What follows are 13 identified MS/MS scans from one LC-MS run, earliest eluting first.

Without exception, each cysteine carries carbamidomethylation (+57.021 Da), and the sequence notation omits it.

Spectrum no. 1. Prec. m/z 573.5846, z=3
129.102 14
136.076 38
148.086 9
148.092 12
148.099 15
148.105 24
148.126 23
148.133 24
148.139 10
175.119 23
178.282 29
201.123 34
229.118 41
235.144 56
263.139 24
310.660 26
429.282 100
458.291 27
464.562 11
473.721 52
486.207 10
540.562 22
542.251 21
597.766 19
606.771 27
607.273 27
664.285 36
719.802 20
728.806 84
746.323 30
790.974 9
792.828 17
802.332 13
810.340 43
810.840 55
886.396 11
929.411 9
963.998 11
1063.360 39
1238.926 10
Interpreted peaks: y1+ 175.119 | y5++ 310.660 | y8++ 473.721 | y9++ 542.251 | y10++ 606.771 | y11++ 664.285 | y12++ 728.806 | y12+++ 486.207 | y13++ 810.340 | y13+++ 540.562 | b2+ 263.139 | y8-NH3+ 929.411 | y10-H2O++ 597.766 | y12-H2O++ 719.802 | a2+ 235.144 | immonium Y 136.076 | y10++ isotope 607.273 | y13++ isotope 810.840
Possible identities:
1) VYEDEHPNDDSSRR 0.99

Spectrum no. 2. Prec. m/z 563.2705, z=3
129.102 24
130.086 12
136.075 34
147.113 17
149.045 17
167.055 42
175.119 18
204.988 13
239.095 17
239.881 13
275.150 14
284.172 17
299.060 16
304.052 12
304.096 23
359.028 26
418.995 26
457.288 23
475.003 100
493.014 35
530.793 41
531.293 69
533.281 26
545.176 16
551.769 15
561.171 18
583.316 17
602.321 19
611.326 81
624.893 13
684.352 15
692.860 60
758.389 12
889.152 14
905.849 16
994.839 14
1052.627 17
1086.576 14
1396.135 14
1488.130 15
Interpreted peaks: y1+ 147.113 | y2+ 284.172 | y10++ 533.281 | y12++ 611.326 | y13++ 692.860 | b3+ 304.096 | y1-H2O+ 129.102 | y1-NH3+ 130.086 | y12-H2O++ 602.321 | immonium Y 136.075
Possible identities:
1) DGMYGVANRPNGTAHK 0.90

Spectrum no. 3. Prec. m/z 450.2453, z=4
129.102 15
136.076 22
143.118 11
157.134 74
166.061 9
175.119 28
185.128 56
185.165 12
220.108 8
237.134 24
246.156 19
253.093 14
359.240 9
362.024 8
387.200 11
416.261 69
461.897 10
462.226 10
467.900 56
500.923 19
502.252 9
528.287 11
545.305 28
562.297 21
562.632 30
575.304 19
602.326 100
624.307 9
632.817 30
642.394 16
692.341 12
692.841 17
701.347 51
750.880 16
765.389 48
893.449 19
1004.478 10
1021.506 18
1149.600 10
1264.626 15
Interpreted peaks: y1+ 175.119 | y2+ 246.156 | y3+ 359.240 | y4+ 416.261 | y5+ 545.305 | y6+ 602.326 | y7+ 765.389 | y8+ 893.449 | y9+ 1021.506 | y10+ 1149.600 | y10++ 575.304 | y11+ 1264.626 | y11++ 632.817 | y12++ 701.347 | y12+++ 467.900 | y13++ 750.880 | y13+++ 500.923 | y15+++ 562.297 | b2+ 185.128 | y9-NH3+ 1004.478 | y9-H2O++ 502.252 | y11-NH3++ 624.307 | y12-H2O++ 692.341 | y12-NH3++ 692.841 | a2+ 157.134 | int(VH) 237.134 | int(HD) 253.093 | immonium Y 136.076 | y15+++ isotope 562.632
Possible identities:
1) IAIVHDKQQYGEGLAR 0.99

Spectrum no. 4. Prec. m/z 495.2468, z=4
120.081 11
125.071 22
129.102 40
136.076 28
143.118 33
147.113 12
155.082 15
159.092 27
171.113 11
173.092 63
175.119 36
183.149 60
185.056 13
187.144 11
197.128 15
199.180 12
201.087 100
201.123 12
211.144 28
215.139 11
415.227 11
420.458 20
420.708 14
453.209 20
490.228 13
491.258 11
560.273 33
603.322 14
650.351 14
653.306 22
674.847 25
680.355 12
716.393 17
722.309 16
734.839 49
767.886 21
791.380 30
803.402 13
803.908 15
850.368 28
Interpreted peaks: y1+ 147.113 | y5+ 650.351 | y12++ 674.847 | y13++ 767.886 | y14++ 803.402 | b2+ 171.113 | y1-H2O+ 129.102 | a2+ 143.118 | immonium Y 136.076 | immonium W 159.092 | y14++ isotope 803.908
Possible identities:
1) AVDSAWEGRADGLPYKDK 0.90

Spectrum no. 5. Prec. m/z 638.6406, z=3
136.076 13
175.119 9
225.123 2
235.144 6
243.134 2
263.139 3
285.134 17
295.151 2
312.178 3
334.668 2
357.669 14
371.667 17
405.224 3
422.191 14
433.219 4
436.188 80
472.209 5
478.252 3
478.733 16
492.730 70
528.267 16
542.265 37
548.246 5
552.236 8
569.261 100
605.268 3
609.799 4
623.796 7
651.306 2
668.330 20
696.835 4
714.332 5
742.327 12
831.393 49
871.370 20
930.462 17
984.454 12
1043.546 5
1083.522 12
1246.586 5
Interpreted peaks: y1+ 175.119 | y2+ 312.178 | y3+ 472.209 | y4+ 569.261 | y4++ 285.134 | y5+ 668.330 | y5++ 334.668 | y6+ 831.393 | y7+ 930.462 | y8+ 1043.546 | b2+ 225.123 | b4+ 433.219 | b5+ 548.246 | b6+ 605.268 | b7+ 742.327 | b7++ 371.667 | b8+ 871.370 | b8++ 436.188 | b9+ 984.454 | b9++ 492.730 | b10+ 1083.522 | b10++ 542.265 | b11+ 1246.586 | b11++ 623.796 | y2-NH3+ 295.151 | y4-NH3+ 552.236 | y5-NH3+ 651.306 | a4+ 405.224 | a7+ 714.332 | int(VY-CO) 235.144 | int(EL) 243.134 | int(VY) 263.139 | immonium Y 136.076
Possible identities:
1) (-17.03)-QLAHDGHELVYVPCHR 0.99

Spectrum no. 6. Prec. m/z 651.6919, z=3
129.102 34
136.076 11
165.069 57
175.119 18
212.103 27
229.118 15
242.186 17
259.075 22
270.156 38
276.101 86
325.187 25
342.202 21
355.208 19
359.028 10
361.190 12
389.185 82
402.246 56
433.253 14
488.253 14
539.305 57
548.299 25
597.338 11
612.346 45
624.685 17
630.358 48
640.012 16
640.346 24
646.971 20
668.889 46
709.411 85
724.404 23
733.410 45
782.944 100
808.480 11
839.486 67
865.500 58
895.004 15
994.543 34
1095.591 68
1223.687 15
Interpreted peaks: y1+ 175.119 | y4+ 402.246 | y5+ 539.305 | y5++ 270.156 | y7+ 709.411 | y7++ 355.208 | y8+ 808.480 | y9+ 865.500 | y9++ 433.253 | y10+ 994.543 | y11+ 1095.591 | y11++ 548.299 | y12+ 1223.687 | y12++ 612.346 | y13++ 668.889 | y14++ 733.410 | y15++ 782.944 | y16++ 839.486 | b2+ 276.101 | b3+ 389.185 | b4+ 488.253 | y14-H2O++ 724.404 | y17-NH3++ 895.004 | b2-CH4SO+ 212.103 | b2-NH3+ 259.075 | b3-CH4SO+ 325.187 | a3+ 361.190 | precursor-CH4SO+++ 630.358 | int(VE) 229.118 | int(LK) 242.186 | int(IVE) 342.202
Possible identities:
1) M(+15.99)QIVELKTEGVGLHGVAR 0.99

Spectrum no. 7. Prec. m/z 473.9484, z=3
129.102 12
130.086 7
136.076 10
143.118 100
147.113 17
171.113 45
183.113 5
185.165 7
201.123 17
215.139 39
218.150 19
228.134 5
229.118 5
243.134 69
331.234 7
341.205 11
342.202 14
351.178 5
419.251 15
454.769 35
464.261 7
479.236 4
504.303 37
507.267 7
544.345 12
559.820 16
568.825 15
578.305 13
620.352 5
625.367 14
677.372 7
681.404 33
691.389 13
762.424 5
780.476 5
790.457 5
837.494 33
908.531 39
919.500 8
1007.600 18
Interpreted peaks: y1+ 147.113 | y2+ 218.150 | y3+ 331.234 | y5+ 544.345 | y6+ 681.404 | y6++ 341.205 | y7+ 780.476 | y8+ 837.494 | y8++ 419.251 | y9+ 908.531 | y9++ 454.769 | y10+ 1007.600 | y10++ 504.303 | y11++ 568.825 | y12++ 625.367 | b2+ 171.113 | y1-H2O+ 129.102 | y1-NH3+ 130.086 | y2-NH3+ 201.123 | y11-H2O++ 559.820 | a2+ 143.118 | int(LE-CO) 215.139 | int(VAG) 228.134 | int(EV) 229.118 | int(LE) 243.134 | int(VLE) 342.202 | int(VHN) 351.178 | int(HNVL) 464.261
Possible identities:
1) AVLEVAGVHNVLAK 0.99

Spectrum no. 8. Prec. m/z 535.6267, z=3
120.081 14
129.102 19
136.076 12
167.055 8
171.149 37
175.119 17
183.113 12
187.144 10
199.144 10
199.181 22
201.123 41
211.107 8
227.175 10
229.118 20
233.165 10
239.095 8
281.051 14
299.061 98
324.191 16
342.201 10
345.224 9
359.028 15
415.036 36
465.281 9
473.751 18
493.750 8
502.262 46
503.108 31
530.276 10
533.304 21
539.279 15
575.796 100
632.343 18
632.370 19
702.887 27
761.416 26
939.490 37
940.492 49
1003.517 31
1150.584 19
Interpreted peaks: y1+ 175.119 | y4+ 533.304 | y5+ 632.370 | y6+ 761.416 | y8++ 473.751 | y9+ 1003.517 | y9++ 502.262 | y10+ 1150.584 | y10++ 575.796 | y11++ 632.343 | b2+ 229.118 | b3+ 342.201 | y9-NH3++ 493.750 | b2-H2O+ 211.107 | b3-H2O+ 324.191 | a2+ 201.123 | int(LI-CO) 199.181 | int(LI) 227.175 | immonium F 120.081
Possible identities:
1) EVLIFGGQEVETKR 0.99

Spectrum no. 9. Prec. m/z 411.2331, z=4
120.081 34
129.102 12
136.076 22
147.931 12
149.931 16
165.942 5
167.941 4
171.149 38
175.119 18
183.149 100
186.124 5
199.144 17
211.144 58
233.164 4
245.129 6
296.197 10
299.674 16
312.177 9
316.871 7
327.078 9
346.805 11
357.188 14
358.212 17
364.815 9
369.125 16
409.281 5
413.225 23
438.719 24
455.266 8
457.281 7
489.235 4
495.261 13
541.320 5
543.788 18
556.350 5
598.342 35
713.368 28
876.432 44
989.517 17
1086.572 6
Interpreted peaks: y1+ 175.119 | y2+ 312.177 | y3+ 413.225 | y4+ 541.320 | y5+ 598.342 | y5++ 299.674 | y6+ 713.368 | y6++ 357.188 | y7+ 876.432 | y7++ 438.719 | y8+ 989.517 | y8++ 495.261 | y9+ 1086.572 | y9++ 543.788 | b2+ 199.144 | b3+ 296.197 | b4+ 409.281 | b5+ 556.350 | a2+ 171.149 | int(PL-CO) 183.149 | int(GK) 186.124 | int(PL) 211.144 | int(FP) 245.129 | int(PLF) 358.212 | int(PLFP) 455.266 | int(VPLF) 457.281 | int(PIYD) 489.235 | immonium F 120.081 | immonium Y 136.076
Possible identities:
1) VVPLFPIYDGKTHR 0.99

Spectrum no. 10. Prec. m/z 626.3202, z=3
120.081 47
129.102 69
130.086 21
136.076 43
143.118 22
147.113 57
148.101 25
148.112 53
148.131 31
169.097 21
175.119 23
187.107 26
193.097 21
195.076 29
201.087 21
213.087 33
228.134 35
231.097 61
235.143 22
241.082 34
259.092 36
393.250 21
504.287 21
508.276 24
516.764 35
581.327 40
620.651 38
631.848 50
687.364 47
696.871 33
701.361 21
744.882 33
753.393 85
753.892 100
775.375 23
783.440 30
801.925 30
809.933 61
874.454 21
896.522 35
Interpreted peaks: y1+ 147.113 | y3+ 393.250 | y4+ 508.276 | y6+ 783.440 | y7+ 896.522 | y9++ 581.327 | y10++ 631.848 | y12++ 753.393 | y13++ 809.933 | y14++ 874.454 | b2+ 259.092 | y1-H2O+ 129.102 | y1-NH3+ 130.086 | y8-NH3++ 504.287 | y11-H2O++ 687.364 | y12-NH3++ 744.882 | b2-H2O+ 241.082 | a2+ 231.097 | int(LN) 228.134 | immonium F 120.081 | y12++ isotope 753.892
Possible identities:
1) EELNETHQLFKDFVK 0.99

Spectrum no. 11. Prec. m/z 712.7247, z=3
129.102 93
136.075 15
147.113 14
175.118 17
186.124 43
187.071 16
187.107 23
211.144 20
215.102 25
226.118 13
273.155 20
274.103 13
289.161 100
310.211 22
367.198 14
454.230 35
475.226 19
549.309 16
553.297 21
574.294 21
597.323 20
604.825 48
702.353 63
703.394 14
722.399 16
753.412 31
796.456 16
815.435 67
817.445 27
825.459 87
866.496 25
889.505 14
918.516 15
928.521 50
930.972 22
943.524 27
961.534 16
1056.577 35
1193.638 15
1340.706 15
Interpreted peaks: y1+ 175.118 | y2+ 289.161 | y4+ 475.226 | y5+ 574.294 | y6+ 702.353 | y7+ 815.435 | y8+ 928.521 | y9+ 1056.577 | y10+ 1193.638 | y10++ 597.323 | y11+ 1340.706 | y14++ 825.459 | y15++ 889.505 | y17++ 961.534 | b2+ 215.102 | b8+ 796.456 | b9+ 943.524 | b11++ 604.825 | a2+ 187.107 | int(GK) 186.124 | int(AD) 187.071 | int(PL) 211.144 | int(SGK) 273.155 | int(PLV) 310.211 | int(PLVFHQ) 722.399
Possible identities:
1) VDSGKPLVFHQLIQVADNR 0.99

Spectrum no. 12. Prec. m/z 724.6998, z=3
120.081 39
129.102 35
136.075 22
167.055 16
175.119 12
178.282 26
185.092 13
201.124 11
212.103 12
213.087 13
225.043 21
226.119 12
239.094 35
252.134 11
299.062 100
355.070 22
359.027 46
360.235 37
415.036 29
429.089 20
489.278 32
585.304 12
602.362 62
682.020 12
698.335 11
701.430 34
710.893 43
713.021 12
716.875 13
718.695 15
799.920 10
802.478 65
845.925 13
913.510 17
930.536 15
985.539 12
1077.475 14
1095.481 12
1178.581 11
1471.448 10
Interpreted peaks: y3+ 360.235 | y4+ 489.278 | y5+ 602.362 | y6+ 701.430 | y7+ 802.478 | y8+ 930.536 | b9+ 1095.481 | y1-H2O+ 129.102 | y8-NH3+ 913.510 | b2-H2O+ 213.087 | b6-H2O+ 698.335 | b9-H2O+ 1077.475 | precursor-H2O+++ 718.695 | int(TV) 201.124 | immonium F 120.081 | immonium Y 136.075
Possible identities:
1) ETEDKLYTDFQTVLEGRK 0.90

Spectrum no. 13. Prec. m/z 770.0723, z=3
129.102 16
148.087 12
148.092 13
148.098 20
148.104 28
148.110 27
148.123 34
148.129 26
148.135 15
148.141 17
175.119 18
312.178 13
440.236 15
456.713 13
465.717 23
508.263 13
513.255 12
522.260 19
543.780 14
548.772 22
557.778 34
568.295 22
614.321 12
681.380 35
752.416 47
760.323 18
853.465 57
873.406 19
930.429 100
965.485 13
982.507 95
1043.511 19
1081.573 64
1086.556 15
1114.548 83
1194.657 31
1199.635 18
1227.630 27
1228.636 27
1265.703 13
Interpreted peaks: y1+ 175.119 | y2+ 312.178 | y3+ 440.236 | y4+ 568.295 | y5+ 681.380 | y6+ 752.416 | y7+ 853.465 | y8+ 982.507 | y9+ 1081.573 | y10+ 1194.657 | y11+ 1265.703 | b8+ 760.323 | b9+ 873.406 | b10+ 930.429 | b10++ 465.717 | b11+ 1043.511 | b11++ 522.260 | b12+ 1114.548 | b12++ 557.778 | b13+ 1227.630 | b13++ 614.321 | y8-NH3+ 965.485 | b10-H2O++ 456.713 | b11-H2O++ 513.255 | b12-H2O++ 548.772 | a12+ 1086.556 | a13+ 1199.635 | b13+ isotope 1228.636
Possible identities:
1) DRESGGTGLGLAIVETAIQQHR 0.99

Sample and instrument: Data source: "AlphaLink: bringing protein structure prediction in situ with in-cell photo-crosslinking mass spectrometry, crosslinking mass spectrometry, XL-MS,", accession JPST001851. Sample: Escherichia coli. Escherichia coli K12 cells were grown with the photo-reactive amino acid photo-leucine and UV crosslinked in vivo; the membrane fraction was digested and crosslinked peptides enriched by strong cation exchange and size-exclusion chromatography. The crosslinks serve as distance restraints for AlphaLink, a modified AlphaFold2 that integrates experimental contacts into structure prediction. Photo-leucine labelled E. coli UV-crosslinked in cells; membrane enrichment, SDS-PAGE in-gel trypsin digestion, SCX then SEC fractionation; C18 nanoLC on Orbitrap Fusion Lumos, DDA, decision-tree HCD, Orbitrap MS2. Sample conditions: run type: fraction series; strain: K12; material: cells; treatment: photo-leucine labelling and in-cell UV crosslinking; dose: 0.75 mM photo-leucine; time: 22 h growth; medium: M9 minimal medium with 0.2% glucose; extract: membrane fraction, crosslinked peptides enriched by SCX and SEC; fraction: SCX20_SEC10. Protease: trypsin. These spectra were measured on Orbitrap Fusion Lumos.